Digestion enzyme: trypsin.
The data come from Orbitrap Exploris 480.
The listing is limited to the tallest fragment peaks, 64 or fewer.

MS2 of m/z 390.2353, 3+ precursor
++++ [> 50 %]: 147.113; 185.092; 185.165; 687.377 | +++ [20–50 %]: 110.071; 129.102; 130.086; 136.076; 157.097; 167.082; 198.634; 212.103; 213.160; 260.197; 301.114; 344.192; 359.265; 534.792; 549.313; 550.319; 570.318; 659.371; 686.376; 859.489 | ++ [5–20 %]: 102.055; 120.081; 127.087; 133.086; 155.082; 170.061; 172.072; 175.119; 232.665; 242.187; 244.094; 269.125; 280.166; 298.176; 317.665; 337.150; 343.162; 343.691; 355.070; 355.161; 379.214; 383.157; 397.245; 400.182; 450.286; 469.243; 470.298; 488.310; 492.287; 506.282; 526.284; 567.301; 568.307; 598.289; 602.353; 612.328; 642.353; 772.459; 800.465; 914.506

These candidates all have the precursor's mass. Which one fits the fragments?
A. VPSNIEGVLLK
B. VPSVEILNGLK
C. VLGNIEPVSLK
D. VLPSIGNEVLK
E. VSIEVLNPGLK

Option D. Matching the b and y ions to the spectrum gives 2 for A, 2 for B, 3 for C, 10 for D and 2 for E.

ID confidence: 99%
Peak assignments: 102.06: E immonium, 129.10: y1-H2O, 130.09: y1-NH3, 147.11: y1, 185.17: a2, 213.16: b2, 242.19: y2-H2O, 260.20: y2, 280.17: int LPS-H2O, 298.18: int LPS, 301.11: int GNE, 343.16: int NEV, 359.27: y3, 397.25: b4, 400.18: int GNEV, 469.24: int PSIGN, 470.30: y4-H2O, 488.31: y4, 602.35: y5, 642.35: y6-NH3, 659.37: y6, 772.46: y7, 859.49: y8